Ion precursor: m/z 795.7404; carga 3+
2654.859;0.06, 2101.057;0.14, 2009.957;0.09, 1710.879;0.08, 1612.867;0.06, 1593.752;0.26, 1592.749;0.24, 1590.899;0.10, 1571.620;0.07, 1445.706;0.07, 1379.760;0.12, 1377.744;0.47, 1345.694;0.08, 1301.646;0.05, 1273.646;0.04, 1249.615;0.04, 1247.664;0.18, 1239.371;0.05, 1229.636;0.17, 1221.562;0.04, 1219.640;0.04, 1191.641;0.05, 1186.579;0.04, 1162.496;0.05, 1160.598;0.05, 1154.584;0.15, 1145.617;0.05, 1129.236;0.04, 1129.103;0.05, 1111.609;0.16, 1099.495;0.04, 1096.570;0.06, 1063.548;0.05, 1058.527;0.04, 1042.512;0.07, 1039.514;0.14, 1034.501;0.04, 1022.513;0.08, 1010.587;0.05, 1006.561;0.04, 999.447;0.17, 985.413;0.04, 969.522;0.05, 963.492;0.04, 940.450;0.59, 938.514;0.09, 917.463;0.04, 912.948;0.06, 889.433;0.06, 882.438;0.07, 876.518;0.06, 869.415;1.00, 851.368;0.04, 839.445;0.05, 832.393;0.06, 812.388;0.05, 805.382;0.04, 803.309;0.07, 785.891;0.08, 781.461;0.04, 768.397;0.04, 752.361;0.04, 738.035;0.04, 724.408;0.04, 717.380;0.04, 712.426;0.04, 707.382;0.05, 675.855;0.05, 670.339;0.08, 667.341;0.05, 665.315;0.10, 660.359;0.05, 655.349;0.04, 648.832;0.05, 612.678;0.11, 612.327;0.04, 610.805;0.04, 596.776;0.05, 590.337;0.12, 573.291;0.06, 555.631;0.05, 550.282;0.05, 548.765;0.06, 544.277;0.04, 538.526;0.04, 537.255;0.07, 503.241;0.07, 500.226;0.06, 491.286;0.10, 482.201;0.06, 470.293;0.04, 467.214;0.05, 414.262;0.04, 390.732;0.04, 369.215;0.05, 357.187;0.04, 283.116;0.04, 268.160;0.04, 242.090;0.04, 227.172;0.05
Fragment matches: 665.32 y5; 812.39 y6; 869.42 y7; 940.45 y8; 1039.51 y9; 1710.88 y15; 912.95 y16^2; 2101.06 y18; 917.46 b8; 1160.60 b10; 1022.51 y9-NH3; 1042.51 y18-NH3^2; 544.28 b5-NH3; 1229.64 b11-H2O
Peptide candidates:
* GVQYLNEIKDSVVAGFQW[Dioxidation]ATK | fair

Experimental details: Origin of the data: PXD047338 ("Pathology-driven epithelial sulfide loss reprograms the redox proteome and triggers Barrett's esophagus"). Derived from Homo sapiens. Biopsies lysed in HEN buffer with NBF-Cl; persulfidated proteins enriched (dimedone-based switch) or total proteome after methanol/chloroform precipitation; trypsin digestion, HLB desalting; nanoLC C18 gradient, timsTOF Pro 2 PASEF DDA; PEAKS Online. Sample conditions: material: esophageal biopsy. Digestion enzyme: trypsin. MS used: timsTOF Pro 2.